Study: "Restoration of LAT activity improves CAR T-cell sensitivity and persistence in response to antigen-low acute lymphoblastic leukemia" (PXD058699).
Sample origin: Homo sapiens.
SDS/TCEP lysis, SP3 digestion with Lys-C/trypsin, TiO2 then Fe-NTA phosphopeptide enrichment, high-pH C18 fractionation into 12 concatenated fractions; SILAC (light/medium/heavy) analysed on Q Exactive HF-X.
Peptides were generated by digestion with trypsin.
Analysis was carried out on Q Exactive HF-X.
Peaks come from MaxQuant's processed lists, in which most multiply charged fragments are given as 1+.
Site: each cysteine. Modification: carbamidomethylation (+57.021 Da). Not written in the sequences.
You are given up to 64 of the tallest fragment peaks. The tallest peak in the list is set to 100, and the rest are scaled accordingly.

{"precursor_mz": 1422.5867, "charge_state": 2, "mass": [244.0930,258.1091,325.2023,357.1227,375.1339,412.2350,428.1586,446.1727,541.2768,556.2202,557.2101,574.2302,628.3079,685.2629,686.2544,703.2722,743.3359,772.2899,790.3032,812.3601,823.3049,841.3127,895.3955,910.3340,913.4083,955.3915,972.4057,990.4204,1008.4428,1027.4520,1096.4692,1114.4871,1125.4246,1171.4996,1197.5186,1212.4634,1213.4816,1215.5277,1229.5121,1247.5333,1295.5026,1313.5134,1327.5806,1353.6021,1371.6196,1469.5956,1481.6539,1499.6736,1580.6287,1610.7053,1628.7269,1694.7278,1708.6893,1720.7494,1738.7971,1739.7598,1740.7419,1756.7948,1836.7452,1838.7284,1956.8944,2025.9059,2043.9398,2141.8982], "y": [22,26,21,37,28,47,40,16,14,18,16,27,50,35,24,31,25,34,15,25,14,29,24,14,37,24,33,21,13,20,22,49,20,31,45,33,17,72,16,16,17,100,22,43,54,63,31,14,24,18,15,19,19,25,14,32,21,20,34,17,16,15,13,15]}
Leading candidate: ENMAQESSIQEQGVTSNTS[+79.9663]DSESSSK[+4.0251] (prob. 98%)
Intensity explained: 69%; Backbone bonds with an ion: 18 of 25; Order not fixed by the main ion series: E1-N2, S8-I9, Q10-E11, G13-V14, N17-T18, S24-K26
Annotation: b2 at 244.09 | internal-QE at 258.11 | y3 at 325.20 | b3-H2O at 357.12 | b3 at 375.13 | y4 at 412.24 | b4-H2O at 428.16 | b4 at 446.17 | y5 at 541.28 | b5-H2O at 556.22 | b5 at 574.23 | y6 at 628.31 | b6-H2O at 685.26 | b6 at 703.27 | y7 at 743.34 | b7-H2O at 772.29 | b7 at 790.30 | y8-H3PO4 at 812.36 | y8 at 910.33 | y9-H3PO4 at 913.41 | b9-H2O at 972.41 | b9 at 990.42 | y10-H3PO4 at 1027.45 | y11-H3PO4 at 1114.49 | y10 at 1125.42 | y11 at 1212.46 | y12-H3PO4 at 1215.53 | b11-H2O at 1229.51 | b11 at 1247.53 | y12-H2O at 1295.50 | y12 at 1313.51 | y14-H3PO4 at 1371.62 | y14 at 1469.60 | y15-H3PO4 at 1499.67 | y15-NH3 at 1580.63 | y16-H3PO4 at 1628.73 | y16-H2O at 1708.69 | y17-H2O at 1836.75 | y19-H3PO4 at 1956.89 | y20-H3PO4 at 2043.94 | y20 at 2141.90